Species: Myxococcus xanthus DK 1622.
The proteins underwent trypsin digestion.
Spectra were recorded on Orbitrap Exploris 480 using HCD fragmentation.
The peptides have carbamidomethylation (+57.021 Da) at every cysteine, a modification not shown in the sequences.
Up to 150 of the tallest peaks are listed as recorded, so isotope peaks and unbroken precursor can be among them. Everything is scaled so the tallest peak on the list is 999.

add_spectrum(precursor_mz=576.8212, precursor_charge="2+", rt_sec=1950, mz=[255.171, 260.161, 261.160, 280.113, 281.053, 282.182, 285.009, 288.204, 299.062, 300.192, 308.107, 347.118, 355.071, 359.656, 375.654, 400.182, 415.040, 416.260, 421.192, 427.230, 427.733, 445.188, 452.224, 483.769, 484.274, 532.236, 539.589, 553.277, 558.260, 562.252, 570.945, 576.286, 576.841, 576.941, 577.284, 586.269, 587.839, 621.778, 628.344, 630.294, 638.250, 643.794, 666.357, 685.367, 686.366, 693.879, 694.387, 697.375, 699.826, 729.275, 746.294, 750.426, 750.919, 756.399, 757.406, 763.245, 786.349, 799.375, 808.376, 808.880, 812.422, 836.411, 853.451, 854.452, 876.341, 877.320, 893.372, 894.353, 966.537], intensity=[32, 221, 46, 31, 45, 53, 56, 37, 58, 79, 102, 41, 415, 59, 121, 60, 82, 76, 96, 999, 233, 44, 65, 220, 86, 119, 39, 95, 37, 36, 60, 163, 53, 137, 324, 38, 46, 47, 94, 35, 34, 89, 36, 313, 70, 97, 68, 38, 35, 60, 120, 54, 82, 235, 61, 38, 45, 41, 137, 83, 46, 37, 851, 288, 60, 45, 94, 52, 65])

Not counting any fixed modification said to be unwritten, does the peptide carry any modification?
Negative.

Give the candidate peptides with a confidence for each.
SVLPAGPDGALR (0.99)

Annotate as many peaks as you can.
288.204  y2+ +LR
416.260  y4+ +GA
628.344  y6+ +PD
685.367  y7+ +G
756.399  y8+ +A
853.451  y9+ +P
427.230  y9++
966.537  y10+ +L
483.769  y10++
300.192  b3+ +SVL
282.182  b3-H2O+
427.733  y9++ M+1
484.274  y10++ M+1
686.366  y7+ M+1
757.406  y8+ M+1
854.452  y9+ M+1